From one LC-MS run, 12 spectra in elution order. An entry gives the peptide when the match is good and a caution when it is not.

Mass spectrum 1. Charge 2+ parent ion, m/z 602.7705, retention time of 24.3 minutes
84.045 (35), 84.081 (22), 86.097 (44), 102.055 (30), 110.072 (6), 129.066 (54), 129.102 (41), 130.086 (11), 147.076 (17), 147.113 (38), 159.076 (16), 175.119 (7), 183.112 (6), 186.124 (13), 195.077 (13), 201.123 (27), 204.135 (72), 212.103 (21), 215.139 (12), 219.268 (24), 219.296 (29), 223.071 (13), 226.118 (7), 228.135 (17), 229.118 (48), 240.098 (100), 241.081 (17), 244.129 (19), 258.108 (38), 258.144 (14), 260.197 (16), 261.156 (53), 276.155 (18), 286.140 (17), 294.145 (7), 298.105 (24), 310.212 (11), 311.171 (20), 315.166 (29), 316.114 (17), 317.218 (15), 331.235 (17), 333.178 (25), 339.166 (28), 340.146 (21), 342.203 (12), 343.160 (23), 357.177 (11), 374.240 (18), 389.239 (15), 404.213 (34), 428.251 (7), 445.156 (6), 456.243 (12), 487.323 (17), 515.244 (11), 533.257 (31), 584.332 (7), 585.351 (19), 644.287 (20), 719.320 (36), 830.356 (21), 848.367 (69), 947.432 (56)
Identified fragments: 147.113 (y1) | 204.135 (y2) | 333.178 (y3) | 404.213 (y4) | 533.257 (y5) | 719.320 (y6) | 848.367 (y7) | 947.432 (y8) | 258.108 (b2) | 357.177 (b3) | 129.102 (y1-18) | 130.086 (y1-17) | 186.124 (y2-18) | 315.166 (y3-18) | 515.244 (y5-18) | 830.356 (y7-18) | 240.098 (b2-18) | 241.081 (b2-17) | 339.166 (b3-18) | 340.146 (b3-17) | 102.055 (a1) | 201.123 (internal VE-28) | 228.135 (internal QV) | 229.118 (internal VE) | 298.105 (internal EE(+57.02)-18) | 316.114 (internal EE(+57.02)) | 445.156 (internal EE(+57.02)E) | 84.045 (Imm-E-18) | 84.081 (Imm-K-17)
Potential peptides:
1) EQVEE(+57.02)EAEGK [fair]

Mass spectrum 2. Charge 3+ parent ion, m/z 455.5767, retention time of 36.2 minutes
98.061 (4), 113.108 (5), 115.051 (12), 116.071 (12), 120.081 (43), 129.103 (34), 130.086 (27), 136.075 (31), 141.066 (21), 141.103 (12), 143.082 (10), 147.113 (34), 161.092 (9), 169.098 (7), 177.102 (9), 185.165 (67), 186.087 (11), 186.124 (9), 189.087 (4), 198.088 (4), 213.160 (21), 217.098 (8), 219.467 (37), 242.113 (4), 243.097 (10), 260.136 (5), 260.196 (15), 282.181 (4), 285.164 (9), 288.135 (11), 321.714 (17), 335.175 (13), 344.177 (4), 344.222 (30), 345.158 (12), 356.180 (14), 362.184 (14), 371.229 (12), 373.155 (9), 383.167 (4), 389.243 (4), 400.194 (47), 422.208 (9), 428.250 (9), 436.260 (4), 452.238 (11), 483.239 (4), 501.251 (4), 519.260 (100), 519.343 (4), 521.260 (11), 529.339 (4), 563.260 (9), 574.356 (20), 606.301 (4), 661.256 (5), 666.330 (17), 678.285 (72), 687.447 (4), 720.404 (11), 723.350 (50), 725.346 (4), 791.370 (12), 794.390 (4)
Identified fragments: 147.113 (y1) | 260.196 (y2) | 389.243 (y3) | 574.356 (y4) | 687.447 (y5) | 344.222 (y5^2) | 285.164 (b2) | 400.194 (b3) | 563.260 (b4) | 678.285 (b5) | 791.370 (b6) | 129.103 (y1-18) | 130.086 (y1-17) | 371.229 (y3-18) | 383.167 (b3-17) | 661.256 (b5-17) | 428.250 (internal LK(+57.02)E) | 136.075 (Imm-Y)
Potential peptides:
1) RQDYDLK(+57.02)ELK [fair]

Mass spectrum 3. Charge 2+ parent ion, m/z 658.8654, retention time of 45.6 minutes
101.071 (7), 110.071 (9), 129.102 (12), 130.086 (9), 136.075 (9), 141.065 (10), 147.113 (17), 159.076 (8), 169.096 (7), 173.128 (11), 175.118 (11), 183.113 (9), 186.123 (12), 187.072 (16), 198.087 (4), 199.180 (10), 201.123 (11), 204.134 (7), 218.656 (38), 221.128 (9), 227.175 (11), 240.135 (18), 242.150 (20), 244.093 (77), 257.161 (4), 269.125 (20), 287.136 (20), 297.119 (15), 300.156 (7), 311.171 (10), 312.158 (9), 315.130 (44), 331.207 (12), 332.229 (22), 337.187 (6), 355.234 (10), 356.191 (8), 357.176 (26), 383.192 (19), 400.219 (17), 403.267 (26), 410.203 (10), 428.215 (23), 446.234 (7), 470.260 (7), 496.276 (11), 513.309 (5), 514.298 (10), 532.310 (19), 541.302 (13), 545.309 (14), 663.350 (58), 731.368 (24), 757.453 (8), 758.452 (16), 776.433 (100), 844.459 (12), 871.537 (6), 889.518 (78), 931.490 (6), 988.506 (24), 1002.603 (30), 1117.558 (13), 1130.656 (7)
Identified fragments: 147.113 (y1) | 332.229 (y2) | 403.267 (y3) | 532.310 (y4) | 663.350 (y5) | 776.433 (y6) | 889.518 (y7) | 1002.603 (y8) | 1130.656 (y10) | 187.072 (b2) | 244.093 (b3) | 315.130 (b4) | 428.215 (b5) | 541.302 (b6) | 129.102 (y1-18) | 130.086 (y1-17) | 514.298 (y4-18) | 297.119 (b4-18) | 410.203 (b5-18) | 159.076 (a2) | 287.136 (a4) | 400.219 (a5) | 199.180 (internal LL-28) | 227.175 (internal LL) | 242.150 (internal GAL) | 257.161 (internal AK(+57.02)) | 355.234 (internal GALL) | 357.176 (internal DGAL)
Potential peptides:
1) ADGALLLMEAK(+57.02)K [fair]

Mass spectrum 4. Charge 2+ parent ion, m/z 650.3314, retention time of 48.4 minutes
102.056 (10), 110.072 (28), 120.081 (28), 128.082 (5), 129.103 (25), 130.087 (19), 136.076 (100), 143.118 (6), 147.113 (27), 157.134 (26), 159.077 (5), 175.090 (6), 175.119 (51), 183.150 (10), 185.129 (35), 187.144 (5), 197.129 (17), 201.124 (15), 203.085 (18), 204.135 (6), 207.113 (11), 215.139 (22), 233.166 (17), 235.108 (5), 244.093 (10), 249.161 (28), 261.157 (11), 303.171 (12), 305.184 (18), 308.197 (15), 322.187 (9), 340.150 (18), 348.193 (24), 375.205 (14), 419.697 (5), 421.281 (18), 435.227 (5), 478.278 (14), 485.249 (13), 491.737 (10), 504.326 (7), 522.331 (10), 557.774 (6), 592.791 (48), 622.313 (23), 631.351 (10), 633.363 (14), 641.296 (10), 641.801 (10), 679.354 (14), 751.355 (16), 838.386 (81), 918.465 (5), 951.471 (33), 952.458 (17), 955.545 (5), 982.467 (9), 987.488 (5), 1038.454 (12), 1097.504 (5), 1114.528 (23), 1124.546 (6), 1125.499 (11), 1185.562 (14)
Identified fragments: 175.119 (y1) | 322.187 (y2) | 485.249 (y3) | 622.313 (y4) | 751.355 (y5) | 838.386 (y6) | 419.697 (y6^2) | 951.471 (y7) | 1114.528 (y8) | 557.774 (y8^2) | 1185.562 (y9) | 185.129 (b2) | 348.193 (b3) | 1124.546 (b9) | 1097.504 (y8-17) | 157.134 (a2) | 201.124 (internal IS) | 207.113 (internal AY-28) | 235.108 (internal AY) | 435.227 (internal AYIS) | 102.056 (Imm-E) | 110.072 (Imm-H) | 120.081 (Imm-F) | 136.076 (Imm-Y)
Potential peptides:
1) IAYISEHYFR at M+1 [firm]
Elemental formula: C62H87N15O16
Backbone bonds with an ion: 9 of 9

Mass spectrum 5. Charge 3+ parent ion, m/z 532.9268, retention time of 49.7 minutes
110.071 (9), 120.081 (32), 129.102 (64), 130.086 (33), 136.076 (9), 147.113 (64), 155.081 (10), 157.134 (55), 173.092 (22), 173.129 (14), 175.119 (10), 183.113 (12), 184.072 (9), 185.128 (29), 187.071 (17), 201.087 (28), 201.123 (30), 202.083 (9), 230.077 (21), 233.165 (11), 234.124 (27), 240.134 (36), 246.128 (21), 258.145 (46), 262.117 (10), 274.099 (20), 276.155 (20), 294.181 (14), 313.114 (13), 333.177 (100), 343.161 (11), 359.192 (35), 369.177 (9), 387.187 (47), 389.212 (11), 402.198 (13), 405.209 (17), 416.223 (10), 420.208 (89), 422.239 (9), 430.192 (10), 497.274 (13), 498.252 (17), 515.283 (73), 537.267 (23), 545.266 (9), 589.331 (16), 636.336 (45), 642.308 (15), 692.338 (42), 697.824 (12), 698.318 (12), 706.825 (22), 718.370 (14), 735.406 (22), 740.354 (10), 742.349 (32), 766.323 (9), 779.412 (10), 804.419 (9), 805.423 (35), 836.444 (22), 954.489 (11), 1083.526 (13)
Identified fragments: 147.113 (y1) | 389.212 (y3) | 589.331 (y5) | 740.354 (y6) | 954.489 (y8) | 1083.526 (y9) | 642.308 (y11^2) | 706.825 (y12^2) | 742.349 (y13^2) | 185.128 (b2) | 129.102 (y1-18) | 130.086 (y1-17) | 258.145 (y2-17) | 697.824 (y12-18^2) | 698.318 (y12-17^2) | 157.134 (a2)
Potential peptides:
1) LAEAEETIESLNQK, carrying a sodium ion in place of a proton (+21.982 Da) at an undetermined site [good]

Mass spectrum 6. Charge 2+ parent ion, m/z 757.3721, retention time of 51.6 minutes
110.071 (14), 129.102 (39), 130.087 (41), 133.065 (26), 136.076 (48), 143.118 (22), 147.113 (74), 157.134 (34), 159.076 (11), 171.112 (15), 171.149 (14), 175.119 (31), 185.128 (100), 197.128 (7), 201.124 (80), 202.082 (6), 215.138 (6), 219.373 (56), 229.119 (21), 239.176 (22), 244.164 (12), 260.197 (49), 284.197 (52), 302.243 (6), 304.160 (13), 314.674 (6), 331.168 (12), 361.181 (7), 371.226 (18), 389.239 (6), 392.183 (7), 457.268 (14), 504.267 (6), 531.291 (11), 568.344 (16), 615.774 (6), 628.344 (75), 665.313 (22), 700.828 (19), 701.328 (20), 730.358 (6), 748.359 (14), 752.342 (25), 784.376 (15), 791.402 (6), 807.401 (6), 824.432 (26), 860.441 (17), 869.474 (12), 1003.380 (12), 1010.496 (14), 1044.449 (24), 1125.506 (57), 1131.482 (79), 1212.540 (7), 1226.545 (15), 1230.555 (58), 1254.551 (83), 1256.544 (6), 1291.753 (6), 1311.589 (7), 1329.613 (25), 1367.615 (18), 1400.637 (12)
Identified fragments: 147.113 (y1) | 260.197 (y2) | 389.239 (y3) | 504.267 (y4) | 730.358 (y6) | 1044.449 (y8) | 1131.482 (y9) | 1230.555 (y10) | 615.774 (y10^2) | 1329.613 (y11) | 665.313 (y11^2) | 700.828 (y12^2) | 185.128 (b2) | 284.197 (b3) | 784.376 (b7) | 1125.506 (b10) | 1254.551 (b11) | 129.102 (y1-18) | 130.087 (y1-17) | 371.226 (y3-18) | 1212.540 (y10-18) | 157.134 (a2) | 748.359 (p-18^2) | 143.118 (internal AV-28) | 171.112 (internal AV) | 136.076 (Imm-Y) | 701.328 (y12^2 M+1)
Potential peptides:
1) IAVVSYEPEDEIK with a sodium ion in place of a proton (+21.982 Da) (unlocalised) [good]

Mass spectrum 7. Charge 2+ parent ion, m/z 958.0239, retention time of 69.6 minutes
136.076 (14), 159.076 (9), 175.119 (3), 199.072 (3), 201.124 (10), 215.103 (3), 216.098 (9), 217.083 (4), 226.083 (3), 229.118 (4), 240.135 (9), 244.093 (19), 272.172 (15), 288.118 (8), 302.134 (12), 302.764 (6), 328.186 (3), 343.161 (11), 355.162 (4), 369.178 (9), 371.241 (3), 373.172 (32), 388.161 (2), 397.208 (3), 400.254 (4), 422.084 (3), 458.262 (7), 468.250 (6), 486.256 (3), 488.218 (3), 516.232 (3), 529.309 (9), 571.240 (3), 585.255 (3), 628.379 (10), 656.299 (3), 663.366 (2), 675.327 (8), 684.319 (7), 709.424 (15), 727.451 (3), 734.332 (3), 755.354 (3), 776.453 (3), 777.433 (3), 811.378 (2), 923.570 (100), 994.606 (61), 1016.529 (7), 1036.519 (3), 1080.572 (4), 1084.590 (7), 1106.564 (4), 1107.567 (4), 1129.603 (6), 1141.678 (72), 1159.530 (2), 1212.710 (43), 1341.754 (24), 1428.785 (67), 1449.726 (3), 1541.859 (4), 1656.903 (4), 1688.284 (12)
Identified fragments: 175.119 (y1) | 272.172 (y2) | 371.241 (y3) | 529.309 (y5) | 628.379 (y6) | 727.451 (y7) | 923.570 (y9) | 994.606 (y10) | 1141.678 (y11) | 1212.710 (y12) | 1341.754 (y13) | 1428.785 (y14) | 1541.859 (y15) | 1656.903 (y16) | 159.076 (b2) | 373.172 (b4) | 486.256 (b5) | 240.135 (b3-18) | 355.162 (b4-18) | 468.250 (b5-18) | 684.319 (b7-18) | 755.354 (b8-18) | 458.262 (a5) | 199.072 (internal SE-18) | 201.124 (internal IS) | 215.103 (internal VD) | 217.083 (internal SE) | 229.118 (internal DI) | 288.118 (internal SEA) | 302.134 (internal SVD) | 328.186 (internal VDI)
Potential peptides:
1) ASVDISEAFAPVVVSAVPR at M+1 [firm]
Elemental formula: C86H140N22O27
Backbone bonds with an ion: 15 of 18

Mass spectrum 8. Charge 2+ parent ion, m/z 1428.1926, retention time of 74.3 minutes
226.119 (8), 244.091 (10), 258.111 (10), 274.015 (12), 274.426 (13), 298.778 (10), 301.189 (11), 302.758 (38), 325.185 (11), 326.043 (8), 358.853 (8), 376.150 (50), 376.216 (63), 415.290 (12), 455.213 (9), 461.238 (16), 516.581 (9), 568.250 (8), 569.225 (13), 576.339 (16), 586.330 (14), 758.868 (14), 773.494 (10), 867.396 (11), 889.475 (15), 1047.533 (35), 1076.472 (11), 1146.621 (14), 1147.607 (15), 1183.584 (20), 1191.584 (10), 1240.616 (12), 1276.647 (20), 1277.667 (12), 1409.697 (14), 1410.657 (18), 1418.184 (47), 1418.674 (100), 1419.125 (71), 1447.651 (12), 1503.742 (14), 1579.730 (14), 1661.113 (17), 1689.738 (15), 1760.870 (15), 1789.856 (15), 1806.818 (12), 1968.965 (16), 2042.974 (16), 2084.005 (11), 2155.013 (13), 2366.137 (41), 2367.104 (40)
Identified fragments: 301.189 (y3) | 586.330 (y5) | 1276.647 (y11) | 1579.730 (y14) | 2366.137 (y22) | 1183.584 (y22^2) | 376.150 (b3) | 1806.818 (b17) | 1418.674 (p-18^2) | 226.119 (internal PGA) | 325.185 (internal PGAV)
Potential peptides:
1) YPDIPGAVEYGITSDDLFSLDREPGK at M+1 [good]
Elemental formula: C128H192N30O44
Backbone bonds with an ion: 7 of 25

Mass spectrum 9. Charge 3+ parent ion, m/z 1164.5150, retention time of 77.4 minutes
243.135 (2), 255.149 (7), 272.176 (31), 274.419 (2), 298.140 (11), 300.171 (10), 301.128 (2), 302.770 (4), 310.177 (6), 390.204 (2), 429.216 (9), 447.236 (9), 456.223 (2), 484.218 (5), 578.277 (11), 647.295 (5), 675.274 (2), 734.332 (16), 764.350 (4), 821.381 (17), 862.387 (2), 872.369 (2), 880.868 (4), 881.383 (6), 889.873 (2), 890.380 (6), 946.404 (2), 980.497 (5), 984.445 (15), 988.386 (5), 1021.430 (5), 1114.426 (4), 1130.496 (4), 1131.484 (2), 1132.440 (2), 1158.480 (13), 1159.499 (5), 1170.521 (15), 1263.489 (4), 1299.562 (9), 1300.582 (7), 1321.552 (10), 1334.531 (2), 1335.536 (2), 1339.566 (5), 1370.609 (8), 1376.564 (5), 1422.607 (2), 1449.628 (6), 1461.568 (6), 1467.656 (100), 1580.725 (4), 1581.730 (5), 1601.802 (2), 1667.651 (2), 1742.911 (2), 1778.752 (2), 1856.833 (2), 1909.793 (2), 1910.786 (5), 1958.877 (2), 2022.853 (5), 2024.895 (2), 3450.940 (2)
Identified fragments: 310.177 (y2) | 447.236 (y3) | 578.277 (y4) | 764.350 (y5) | 821.381 (y6) | 984.445 (y7) | 1170.521 (y8) | 1299.562 (y9) | 1370.609 (y10) | 1467.656 (y11) | 734.332 (y11^2) | 1580.725 (y12) | 300.171 (b2) | 429.216 (b3) | 980.497 (b8) | 1778.752 (b15) | 889.873 (b15^2) | 1909.793 (b16) | 2022.853 (b17) | 484.218 (y7-17^2) | 1449.628 (y11-18) | 1339.566 (b11-17) | 880.868 (b15-18^2) | 946.404 (b16-18^2) | 1958.877 (b17-64) | 272.176 (a2) | 243.135 (internal IE) | 298.140 (internal PAE) | 301.128 (internal HY) | 390.204 (internal IEF) | 890.380 (b15^2 M+1) | 1581.730 (y12 M+1) | 1910.786 (b16 M+1)
Potential peptides:
1) WIEFAPHVNM(+15.99)DYDGSMIPAEWYGWMHYK at M+2 [firm]
Elemental formula: C164H217N37O43S3
Backbone bonds with an ion: 15 of 27

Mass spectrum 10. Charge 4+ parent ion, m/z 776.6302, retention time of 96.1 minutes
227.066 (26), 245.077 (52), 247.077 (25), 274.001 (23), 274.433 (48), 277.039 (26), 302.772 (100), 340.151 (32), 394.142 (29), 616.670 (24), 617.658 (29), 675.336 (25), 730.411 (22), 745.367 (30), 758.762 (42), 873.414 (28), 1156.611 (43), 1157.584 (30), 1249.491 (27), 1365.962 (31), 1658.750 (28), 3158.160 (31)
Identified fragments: 745.367 (y6) | 873.414 (y7) | 1156.611 (y10) | 245.077 (b2) | 227.066 (b2-18) | 340.151 (b3-18)
Potential peptides:
1) EDLVDM(+15.99)FIVHTMEEIQGLIQAHDQFK at M+1 [speculative]
2) EDLVDMFIVHTM(+15.99)EEIQGLIQAHDQFK at M+1 [speculative]

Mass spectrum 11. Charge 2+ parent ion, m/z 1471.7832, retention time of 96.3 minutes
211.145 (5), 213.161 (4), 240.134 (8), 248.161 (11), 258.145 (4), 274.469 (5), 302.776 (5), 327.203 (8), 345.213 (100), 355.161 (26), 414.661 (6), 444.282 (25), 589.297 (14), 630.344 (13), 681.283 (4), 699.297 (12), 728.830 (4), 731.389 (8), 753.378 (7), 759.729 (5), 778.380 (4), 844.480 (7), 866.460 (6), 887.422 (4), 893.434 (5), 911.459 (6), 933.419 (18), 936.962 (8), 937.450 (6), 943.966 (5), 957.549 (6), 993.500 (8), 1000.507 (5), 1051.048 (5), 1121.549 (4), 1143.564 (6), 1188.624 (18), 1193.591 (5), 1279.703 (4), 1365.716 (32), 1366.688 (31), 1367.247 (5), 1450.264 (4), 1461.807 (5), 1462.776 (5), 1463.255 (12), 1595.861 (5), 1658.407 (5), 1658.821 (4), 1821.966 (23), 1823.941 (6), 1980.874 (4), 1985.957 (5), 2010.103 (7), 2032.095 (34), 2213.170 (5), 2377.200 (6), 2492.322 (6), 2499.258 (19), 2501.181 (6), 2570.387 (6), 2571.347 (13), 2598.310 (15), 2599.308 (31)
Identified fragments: 248.161 (y2) | 345.213 (y3) | 444.282 (y4) | 630.344 (y6) | 731.389 (y7) | 844.480 (y8) | 957.549 (y9) | 2010.103 (y18) | 1365.716 (y26^2) | 213.161 (b2) | 589.297 (b6) | 933.419 (b10) | 1143.564 (b12) | 2499.258 (b24) | 2598.310 (b25) | 327.203 (y3-18) | 1462.776 (p-18^2) | 1463.255 (p-17^2) | 211.145 (internal LP) | 240.134 (internal PAA) | 2599.308 (b25 M+1)
Potential peptides:
1) VLPAADGGTEPLPEGLFWLLLTGEVPTK + a sodium ion in place of a proton (+21.982 Da) (site open) [tentative]

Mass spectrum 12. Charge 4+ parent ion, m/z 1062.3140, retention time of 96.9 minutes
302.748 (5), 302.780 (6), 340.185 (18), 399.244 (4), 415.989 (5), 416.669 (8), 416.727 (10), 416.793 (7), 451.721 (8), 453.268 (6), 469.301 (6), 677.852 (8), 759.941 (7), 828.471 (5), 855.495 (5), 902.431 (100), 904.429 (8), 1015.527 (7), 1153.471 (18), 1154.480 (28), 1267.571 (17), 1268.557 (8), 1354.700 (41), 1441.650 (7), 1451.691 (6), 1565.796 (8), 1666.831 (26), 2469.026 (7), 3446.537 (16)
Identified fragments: 902.431 (y8) | 451.721 (y8^2) | 1015.527 (y9) | 1354.700 (y12) | 677.852 (y12^2) | 469.301 (b4) | 340.185 (internal PEL)
Potential peptides:
1) LLELLQESASPLGVGIEEVHFLLGSC(+57.02)VPELLPAQSSQER at M+1 [tentative]

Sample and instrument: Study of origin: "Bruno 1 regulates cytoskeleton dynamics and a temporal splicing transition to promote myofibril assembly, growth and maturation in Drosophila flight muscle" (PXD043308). The sample is from Drosophila melanogaster. Recorded for this sample: material: flight muscle. Digestion: trypsin. The fragmentation method was HCD, and the measurements were made on Q Exactive HF.